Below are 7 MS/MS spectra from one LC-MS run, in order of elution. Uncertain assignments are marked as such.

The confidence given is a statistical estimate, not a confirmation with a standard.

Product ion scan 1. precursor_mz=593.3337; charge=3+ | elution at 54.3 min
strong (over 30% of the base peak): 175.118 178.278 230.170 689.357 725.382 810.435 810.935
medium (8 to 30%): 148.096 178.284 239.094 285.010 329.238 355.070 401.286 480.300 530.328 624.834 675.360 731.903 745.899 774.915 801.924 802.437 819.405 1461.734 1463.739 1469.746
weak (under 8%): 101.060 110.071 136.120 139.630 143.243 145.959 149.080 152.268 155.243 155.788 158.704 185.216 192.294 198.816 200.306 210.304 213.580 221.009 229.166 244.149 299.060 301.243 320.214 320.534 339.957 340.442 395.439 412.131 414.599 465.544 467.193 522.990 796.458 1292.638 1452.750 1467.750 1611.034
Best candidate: [+229.1629]-VSGK[+229.1629]EC[+57.0215]EEIIR
Confidence: almost certain, 98%
Explained intensity: 33% | Precursor neutral mass: 1776.979 Da | Cleavage: one end was not made by the enzyme
Identified fragments:
  175.118 y1
  230.170 whole tag
  301.243 a1
  329.238 b1
  401.286 y3
  480.300 b5^2+
  530.328 y4
  624.834 b7^2+
  689.357 b8^2+
  725.382 y10^2+
  745.899 b9^2+
  802.437 b10^2+
  819.405 y6

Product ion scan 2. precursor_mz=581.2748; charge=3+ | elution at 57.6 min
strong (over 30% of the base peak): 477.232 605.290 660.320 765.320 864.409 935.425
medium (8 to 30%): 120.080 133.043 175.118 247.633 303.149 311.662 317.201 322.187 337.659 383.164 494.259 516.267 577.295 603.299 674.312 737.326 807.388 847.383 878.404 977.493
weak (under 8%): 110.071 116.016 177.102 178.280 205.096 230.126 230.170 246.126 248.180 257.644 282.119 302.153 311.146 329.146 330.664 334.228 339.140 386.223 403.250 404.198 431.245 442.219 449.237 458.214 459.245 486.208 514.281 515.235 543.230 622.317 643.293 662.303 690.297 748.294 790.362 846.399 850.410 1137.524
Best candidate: [+229.1629]-SC[+57.0215]QC[+57.0215]LGFGSGHFR
Confidence: almost certain, 99%
Explained intensity: 74% | Precursor neutral mass: 1740.803 Da | Cleavage: one end was not made by the enzyme
Identified fragments:
  110.071 immonium H
  120.080 immonium F
  133.043 immonium C(cam)
  175.118 y1
  177.102 int(GF-CO)
  205.096 int(GF)
  230.126 y3^2+
  230.170 whole tag
  282.119 int(SGH)
  302.153 y5^2+
  317.201 b1
  322.187 y2
  330.664 y6^2+
  339.140 int(GSGH)
  404.198 y7^2+
  442.219 y3-NH3
  449.237 a2
  459.245 y3
  477.232 b2
  516.267 y4
  577.295 a3
  603.299 y5
  605.290 b3
  643.293 y6-NH3
  660.320 y6
  737.326 a4
  748.294 b4-NH3
  765.320 b4
  790.362 y7-NH3
  807.388 y7
  846.399 y8-H2O
  847.383 y8-NH3
  850.410 a5
  864.409 y8
  878.404 b5
  935.425 b6
  977.493 y9
  1137.524 y10

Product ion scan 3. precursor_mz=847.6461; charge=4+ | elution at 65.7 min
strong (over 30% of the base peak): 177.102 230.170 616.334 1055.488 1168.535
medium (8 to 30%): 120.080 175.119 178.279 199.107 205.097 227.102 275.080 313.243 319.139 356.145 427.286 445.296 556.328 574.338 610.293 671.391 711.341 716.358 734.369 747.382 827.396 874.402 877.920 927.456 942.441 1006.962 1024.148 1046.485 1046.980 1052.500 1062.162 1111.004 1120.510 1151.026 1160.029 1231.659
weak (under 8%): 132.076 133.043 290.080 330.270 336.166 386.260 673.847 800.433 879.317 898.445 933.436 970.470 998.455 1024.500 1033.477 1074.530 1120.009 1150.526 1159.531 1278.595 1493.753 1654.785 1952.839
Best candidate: GFNC[+57.0215]ESK[+229.1629]PEPEETC[+57.0215]FDK[+229.1629]YTGNTYR
Confidence: almost certain, 99%
Explained intensity: 86% | Precursor neutral mass: 3386.555 Da
Identified fragments:
  120.080 immonium F
  133.043 immonium C(cam)
  175.119 y1
  177.102 a2
  199.107 int(PE-CO)
  205.097 b2
  227.102 int(PE)
  230.170 whole tag
  275.080 int(NC[+57.0215])
  290.080 int(C[+57.0215]E)
  319.139 b3
  356.145 int(EPE)
  427.286 int(SK[+229.1629]-H2O)
  445.296 int(SK[+229.1629])
  556.328 int(ESK[+229.1629]-H2O)
  574.338 int(ESK[+229.1629])
  610.293 y5
  616.334 y8^2+
  671.391 int(ESK[+229.1629]P)
  673.847 y9^2+
  711.341 y6
  734.369 int(C[+57.0215]ESK[+229.1629])
  747.382 y10^2+
  827.396 y11^2+
  874.402 y7
  877.920 y12^2+
  898.445 y18^3+
  927.456 y19^3+
  933.436 y13-H2O^2+
  942.441 y13^2+
  970.470 y20^3+
  998.455 y14-NH3^2+
  1006.962 y14^2+
  1024.500 a7
  1046.485 y15-H2O^2+
  1046.980 y15-NH3^2+
  1052.500 b7
  1055.488 y15^2+
  1111.004 y16-H2O^2+
  1120.009 y16^2+
  1120.510 y16^2+ 13C
  1159.531 y17-H2O^2+
  1160.029 y17-NH3^2+
  1168.535 y17^2+
  1231.659 y8
  1278.595 b9
  1493.753 y10

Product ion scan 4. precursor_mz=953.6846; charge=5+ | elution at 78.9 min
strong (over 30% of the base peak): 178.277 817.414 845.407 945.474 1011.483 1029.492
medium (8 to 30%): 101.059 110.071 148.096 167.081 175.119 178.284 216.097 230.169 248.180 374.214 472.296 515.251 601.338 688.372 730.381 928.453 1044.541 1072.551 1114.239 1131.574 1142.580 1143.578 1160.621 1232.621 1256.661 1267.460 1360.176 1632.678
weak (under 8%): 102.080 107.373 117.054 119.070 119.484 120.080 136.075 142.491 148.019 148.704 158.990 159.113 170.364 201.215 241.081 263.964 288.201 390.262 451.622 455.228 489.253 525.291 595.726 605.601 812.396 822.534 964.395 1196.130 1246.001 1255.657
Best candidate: [+229.1629]-ALEEEDPSLLGLMQ[+0.9840]GYMQHATK[+229.1629]TAQDTLTSVQESQVAQR as its M+1 isotope
Confidence: about even, 40%
Next best: [+229.1629]-ALEEEDPSLLGLMQGYMQ[+0.9840]HATK[+229.1629]TAQDTLTSVQESQVAQR as its M+1 isotope (about even, 40%); [+229.1629]-ALEEEDPSLLGLMQGYMQHATK[+229.1629]TAQDTLTSVQESQVAQR as its M+2 isotope (less likely, 5%)
Precursor neutral mass: 4763.387 Da (M+1 peak)
Identified fragments for the leading candidate:
  110.071 immonium H
  136.075 immonium Y
  175.119 y1
  230.169 whole tag
  374.214 y3
  601.338 y5
  688.372 y6
  817.414 y7
  928.453 y8-NH3
  945.474 y8
  1044.541 y9
  1131.574 y10
  1160.621 y19^2+
  1196.130 y20^2+
  1232.621 y11
  1255.657 y21-H2O^2+

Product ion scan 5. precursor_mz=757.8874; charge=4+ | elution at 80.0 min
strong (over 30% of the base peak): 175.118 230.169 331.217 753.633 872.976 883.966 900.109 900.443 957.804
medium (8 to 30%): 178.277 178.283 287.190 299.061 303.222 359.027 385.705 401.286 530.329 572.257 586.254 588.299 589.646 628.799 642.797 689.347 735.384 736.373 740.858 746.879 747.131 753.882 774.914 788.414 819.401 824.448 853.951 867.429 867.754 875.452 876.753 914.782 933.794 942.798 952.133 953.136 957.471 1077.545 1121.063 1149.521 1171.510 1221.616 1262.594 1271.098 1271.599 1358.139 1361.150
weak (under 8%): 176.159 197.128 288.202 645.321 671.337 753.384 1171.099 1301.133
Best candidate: [+229.1629]-TPC[+57.0215]TVSC[+57.0215]NIPVVSGK[+229.1629]EC[+57.0215]EEIIR with a sodium ion in place of a proton (+21.982 Da); the site is not settled
Confidence: highly likely, 90%
Precursor neutral mass: 3027.520 Da
Identified fragments:
  175.118 y1
  197.128 int(PV)
  230.169 whole tag
  288.202 y2
  303.222 a1
  331.217 b1
  401.286 y3
  530.329 y4
  588.299 b3
  589.646 y13^3+
  671.337 b4-H2O
  689.347 b4
  736.373 y10^2+
  753.384 parent-H2O^4+
  753.633 parent-NH3^4+
  753.882 parent-NH3^4+ 13C
  788.414 b5
  819.401 y6
  867.754 y20^3+
  875.452 b6
  883.966 y13^2+
  900.109 y21^3+
  900.443 y21^3+ 13C
  1077.545 y16^2+
  1121.063 y17^2+
  1149.521 b8
  1262.594 b9
  1301.133 y20^2+

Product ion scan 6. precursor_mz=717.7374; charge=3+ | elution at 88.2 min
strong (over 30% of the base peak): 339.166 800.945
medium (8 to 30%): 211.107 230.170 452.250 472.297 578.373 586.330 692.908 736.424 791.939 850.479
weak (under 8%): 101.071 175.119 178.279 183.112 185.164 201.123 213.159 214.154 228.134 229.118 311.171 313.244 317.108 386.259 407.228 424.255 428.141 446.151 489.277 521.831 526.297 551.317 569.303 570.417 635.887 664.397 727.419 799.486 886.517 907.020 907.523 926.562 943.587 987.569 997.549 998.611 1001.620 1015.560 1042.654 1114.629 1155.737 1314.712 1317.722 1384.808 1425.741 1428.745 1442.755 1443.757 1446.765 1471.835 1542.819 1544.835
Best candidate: none found
Precursor neutral mass: 2150.190 Da

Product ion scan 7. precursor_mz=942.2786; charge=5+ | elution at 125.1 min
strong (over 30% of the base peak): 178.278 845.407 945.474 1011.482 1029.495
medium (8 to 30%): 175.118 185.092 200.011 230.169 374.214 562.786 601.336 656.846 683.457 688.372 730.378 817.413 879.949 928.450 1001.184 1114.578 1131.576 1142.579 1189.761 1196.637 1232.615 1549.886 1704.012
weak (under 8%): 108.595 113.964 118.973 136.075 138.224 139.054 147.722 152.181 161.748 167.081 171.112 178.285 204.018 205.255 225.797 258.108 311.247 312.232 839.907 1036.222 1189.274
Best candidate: [+229.1629]-LEEEDPSLLGLMQGYM[+15.9949]QHATK[+229.1629]TAQDTLTSVQESQVAQR
Confidence: about even, 45%
Next best: [+229.1629]-LEEEDPSLLGLM[+15.9949]QGYMQHATK[+229.1629]TAQDTLTSVQESQVAQR (about even, 45%)
Precursor neutral mass: 4706.357 Da
Identified fragments for the leading candidate:
  136.075 immonium Y
  167.081 int(PS-H2O)
  171.112 int(LG)
  175.118 y1
  185.092 int(PS)
  230.169 whole tag
  258.108 int(QE)
  374.214 y3
  601.336 b3
  688.372 y6
  730.378 b4
  817.413 y7
  845.407 b5
  928.450 y8-NH3
  945.474 y8
  1011.482 b7-H2O
  1029.495 b7
  1114.578 a8
  1131.576 y10
  1142.579 b8
  1189.274 y30^3+
  1232.615 y11

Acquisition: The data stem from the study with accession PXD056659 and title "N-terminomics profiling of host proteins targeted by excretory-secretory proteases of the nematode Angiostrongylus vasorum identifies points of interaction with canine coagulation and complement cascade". Species listed for the study: Canis lupus familiaris and Angiostrongylus vasorum. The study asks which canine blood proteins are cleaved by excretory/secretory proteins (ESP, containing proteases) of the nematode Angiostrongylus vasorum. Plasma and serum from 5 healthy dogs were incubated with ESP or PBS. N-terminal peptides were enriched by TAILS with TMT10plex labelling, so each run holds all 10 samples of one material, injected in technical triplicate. Conditions of this sample: material: plasma (citrate); health: healthy; tmt channels: Angiostrongylus vasorum ESP-treated and PBS control, 5 dogs each; extract: post-polymer N-terminal peptides (TAILS). The digestion used trypsin. Which instrument and fragmentation? Orbitrap Fusion Lumos and HCD.